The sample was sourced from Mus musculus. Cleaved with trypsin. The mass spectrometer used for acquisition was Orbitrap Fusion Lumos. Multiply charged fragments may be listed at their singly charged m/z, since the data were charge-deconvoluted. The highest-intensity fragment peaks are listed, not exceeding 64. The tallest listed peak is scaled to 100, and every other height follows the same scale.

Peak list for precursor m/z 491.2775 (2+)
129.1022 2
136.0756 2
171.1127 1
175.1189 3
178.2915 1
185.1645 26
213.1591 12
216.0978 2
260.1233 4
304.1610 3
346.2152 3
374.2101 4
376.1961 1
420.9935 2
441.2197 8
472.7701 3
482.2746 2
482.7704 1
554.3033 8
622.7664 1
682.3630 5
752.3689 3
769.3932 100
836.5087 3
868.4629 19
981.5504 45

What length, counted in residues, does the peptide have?
Its length is 8 residues.

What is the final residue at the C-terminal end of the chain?
Arginine, R.

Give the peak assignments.
| m/z | ion |
|---|---|
| 175.1189 | y1 |
| 185.1645 | a2 |
| 213.1591 | b2 |
| 216.0978 | int(SQ) |
| 304.1610 | y2 |
| 376.1961 | y6-H2O²⁺ |
| 441.2197 | y3 |
| 482.2746 | p-H2O²⁺ |
| 554.3033 | y4 |
| 682.3630 | y5 |
| 752.3689 | y6-NH3 |
| 769.3932 | y6 |
| 868.4629 | y7 |
| 981.5504 | p |

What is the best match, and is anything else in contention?
LVSQLHER
Chance of being right: 0.99

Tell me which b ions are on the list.
b2.